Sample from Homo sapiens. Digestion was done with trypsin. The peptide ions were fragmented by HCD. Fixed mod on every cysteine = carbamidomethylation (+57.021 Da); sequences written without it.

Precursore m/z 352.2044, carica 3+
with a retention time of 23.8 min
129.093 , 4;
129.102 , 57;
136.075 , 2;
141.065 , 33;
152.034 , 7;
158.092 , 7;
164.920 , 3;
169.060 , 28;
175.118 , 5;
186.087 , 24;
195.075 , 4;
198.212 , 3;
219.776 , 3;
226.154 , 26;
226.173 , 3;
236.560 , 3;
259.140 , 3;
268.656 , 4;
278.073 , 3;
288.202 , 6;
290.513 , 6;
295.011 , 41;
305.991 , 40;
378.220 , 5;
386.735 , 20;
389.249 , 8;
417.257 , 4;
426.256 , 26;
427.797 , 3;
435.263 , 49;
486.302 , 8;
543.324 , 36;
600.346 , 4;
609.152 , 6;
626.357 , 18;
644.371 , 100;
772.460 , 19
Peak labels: y1 +R 175.118, y2 +L 288.202, y3 +T 389.249, y4 +P 486.302, y5 +G 543.324, y6 +T 644.371, y7 +K 772.460, y7²⁺ 386.735, y8²⁺ +P 435.263, y8³⁺ 290.513, b2 +AN 186.087, y6-H2O 626.357, y7-NH3²⁺ 378.220, y8-H2O²⁺ 426.256, b2-NH3 169.060, a2 158.092, int. PK 226.154
Top hit: ANPKTGPTLR, probability 99%
Elemental formula: C45H79N15O14
Error: -1.6 ppm
Share of listed intensity explained: 63%
Bond coverage: 8 of 9
Species: Homo sapiens